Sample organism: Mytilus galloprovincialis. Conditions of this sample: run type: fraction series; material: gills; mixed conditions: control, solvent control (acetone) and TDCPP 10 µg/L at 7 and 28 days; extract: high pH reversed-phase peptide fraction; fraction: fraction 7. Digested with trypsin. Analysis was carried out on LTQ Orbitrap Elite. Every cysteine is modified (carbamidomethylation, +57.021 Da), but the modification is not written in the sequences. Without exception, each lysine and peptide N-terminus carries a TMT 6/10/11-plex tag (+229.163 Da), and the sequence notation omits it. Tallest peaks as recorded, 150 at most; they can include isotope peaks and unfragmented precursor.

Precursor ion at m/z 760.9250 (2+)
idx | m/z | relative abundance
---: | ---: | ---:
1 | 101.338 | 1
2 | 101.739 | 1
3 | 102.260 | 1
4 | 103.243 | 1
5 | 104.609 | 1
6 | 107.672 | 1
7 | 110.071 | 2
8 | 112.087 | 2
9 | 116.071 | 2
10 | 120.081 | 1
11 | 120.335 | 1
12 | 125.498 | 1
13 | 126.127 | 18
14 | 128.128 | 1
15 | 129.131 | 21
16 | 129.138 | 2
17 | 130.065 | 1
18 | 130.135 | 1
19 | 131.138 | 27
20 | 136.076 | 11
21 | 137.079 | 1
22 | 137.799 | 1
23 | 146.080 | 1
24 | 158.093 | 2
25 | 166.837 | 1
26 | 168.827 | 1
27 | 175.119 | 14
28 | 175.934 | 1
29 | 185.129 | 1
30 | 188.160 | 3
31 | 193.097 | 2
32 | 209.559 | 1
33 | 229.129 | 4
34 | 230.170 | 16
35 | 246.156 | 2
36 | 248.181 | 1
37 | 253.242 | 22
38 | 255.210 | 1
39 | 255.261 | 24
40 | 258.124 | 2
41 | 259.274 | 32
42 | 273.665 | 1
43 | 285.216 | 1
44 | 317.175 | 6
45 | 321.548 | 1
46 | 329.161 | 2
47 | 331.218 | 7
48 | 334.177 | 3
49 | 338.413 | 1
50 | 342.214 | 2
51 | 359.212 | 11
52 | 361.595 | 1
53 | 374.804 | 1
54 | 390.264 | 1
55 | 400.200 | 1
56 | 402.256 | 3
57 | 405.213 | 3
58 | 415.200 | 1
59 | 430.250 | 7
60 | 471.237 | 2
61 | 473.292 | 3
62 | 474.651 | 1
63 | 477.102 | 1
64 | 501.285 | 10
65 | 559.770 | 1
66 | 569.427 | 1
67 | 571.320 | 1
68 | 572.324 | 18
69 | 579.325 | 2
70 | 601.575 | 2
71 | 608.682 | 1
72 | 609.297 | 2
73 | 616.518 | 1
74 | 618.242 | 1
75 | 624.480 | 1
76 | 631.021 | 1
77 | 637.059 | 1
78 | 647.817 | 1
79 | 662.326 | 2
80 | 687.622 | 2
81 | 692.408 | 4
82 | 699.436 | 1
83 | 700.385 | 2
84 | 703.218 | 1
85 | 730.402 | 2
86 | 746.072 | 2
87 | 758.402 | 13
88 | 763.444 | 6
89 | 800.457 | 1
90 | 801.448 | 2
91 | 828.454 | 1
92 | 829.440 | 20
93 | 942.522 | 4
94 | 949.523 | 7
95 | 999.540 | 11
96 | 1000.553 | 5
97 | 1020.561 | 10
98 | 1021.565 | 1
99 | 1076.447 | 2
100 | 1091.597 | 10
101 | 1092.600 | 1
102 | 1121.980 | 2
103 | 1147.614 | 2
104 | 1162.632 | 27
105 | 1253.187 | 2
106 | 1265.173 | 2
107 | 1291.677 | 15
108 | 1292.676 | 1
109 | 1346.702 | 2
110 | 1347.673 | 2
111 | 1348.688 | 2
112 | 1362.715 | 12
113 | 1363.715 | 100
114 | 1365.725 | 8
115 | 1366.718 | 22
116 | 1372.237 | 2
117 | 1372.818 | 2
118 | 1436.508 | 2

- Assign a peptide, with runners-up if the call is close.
  EAAAWALGYIAR
Reliability: 99%

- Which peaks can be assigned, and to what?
  1162.632 -> y11; 131.138 -> reporter; 129.131 -> reporter; 829.440 -> b6; 572.324 -> b4; 126.127 -> reporter; 230.170 -> whole tag; 175.119 -> y1; 758.402 -> b5; 359.212 -> b1; 136.076 -> immonium Y; 999.540 -> b8; 1020.561 -> y9; 501.285 -> b3; 1091.597 -> y10; 949.523 -> y8; 430.250 -> b2; 331.218 -> a1; 763.444 -> y7; 1000.553 -> b8 13C; 942.522 -> b7; 229.129 -> y2-NH3; 692.408 -> y6; 405.213 -> internal ALGY; 334.177 -> internal LGY; 402.256 -> a2; 473.292 -> a3; 158.093 -> y1-NH3; 246.156 -> y2; 329.161 -> internal AAW; 342.214 -> y3-NH3; 129.138 -> reporter; 579.325 -> y5; 730.402 -> a5; 112.087 -> immonium R-NH3; 801.448 -> a6; 400.200 -> internal AAAW; 128.128 -> reporter; 1092.600 -> y10 13C; 130.135 -> reporter; 1021.565 -> y9 13C; 137.079 -> immonium Y 13C